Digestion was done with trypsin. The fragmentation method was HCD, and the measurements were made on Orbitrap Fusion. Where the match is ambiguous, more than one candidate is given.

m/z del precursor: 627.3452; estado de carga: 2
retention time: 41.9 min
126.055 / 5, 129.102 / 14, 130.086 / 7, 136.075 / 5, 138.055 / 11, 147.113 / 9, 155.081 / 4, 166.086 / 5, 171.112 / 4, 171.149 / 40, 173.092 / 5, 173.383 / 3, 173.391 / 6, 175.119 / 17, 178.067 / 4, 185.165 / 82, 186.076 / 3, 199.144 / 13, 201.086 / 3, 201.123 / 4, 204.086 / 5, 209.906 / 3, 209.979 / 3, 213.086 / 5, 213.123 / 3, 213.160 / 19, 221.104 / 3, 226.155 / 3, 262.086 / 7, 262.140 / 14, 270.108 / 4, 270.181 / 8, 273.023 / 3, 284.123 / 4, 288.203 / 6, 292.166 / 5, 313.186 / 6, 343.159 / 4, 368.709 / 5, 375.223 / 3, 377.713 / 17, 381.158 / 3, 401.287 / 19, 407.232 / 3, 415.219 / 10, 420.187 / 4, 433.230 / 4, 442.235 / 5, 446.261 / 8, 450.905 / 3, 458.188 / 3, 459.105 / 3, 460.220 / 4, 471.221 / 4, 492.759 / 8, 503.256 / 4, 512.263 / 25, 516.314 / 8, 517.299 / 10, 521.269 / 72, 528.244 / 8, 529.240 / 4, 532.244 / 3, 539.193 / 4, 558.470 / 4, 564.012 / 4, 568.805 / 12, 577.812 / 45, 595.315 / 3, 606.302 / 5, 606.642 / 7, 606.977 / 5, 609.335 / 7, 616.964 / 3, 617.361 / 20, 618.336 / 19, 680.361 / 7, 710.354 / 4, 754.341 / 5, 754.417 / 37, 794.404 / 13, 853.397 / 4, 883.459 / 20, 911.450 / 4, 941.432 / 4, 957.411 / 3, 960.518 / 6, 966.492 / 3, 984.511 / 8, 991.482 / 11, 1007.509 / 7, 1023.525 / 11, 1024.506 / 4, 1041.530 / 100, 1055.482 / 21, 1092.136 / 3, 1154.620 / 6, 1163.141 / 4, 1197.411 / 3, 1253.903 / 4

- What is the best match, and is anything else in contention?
  VIGTEHTDIIR
Match confidence: firm

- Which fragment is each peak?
  y1 (175.119), y2 (288.203), y3 (401.287), y4 (516.314), y5 (617.361), y6 (754.417), y6++ (377.713), y7 (883.459), y7++ (442.235), y8 (984.511), y8++ (492.759), y9 (1041.530), y9++ (521.269), y10 (1154.620), y10++ (577.812), b2 (213.160), b3 (270.181), b8 (853.397), b9 (966.492), y6-H2O++ (368.709), y7-H2O++ (433.230), y9-H2O (1023.525), y9-NH3 (1024.506), y9-H2O++ (512.263), y10-H2O++ (568.805), a2 (185.165), precursor-H2O++ (618.336), internal IG (171.112)

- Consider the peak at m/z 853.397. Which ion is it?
  mz=853.397; ion=b8; description=the first 8 residues (VIGTEHTD), charge 1+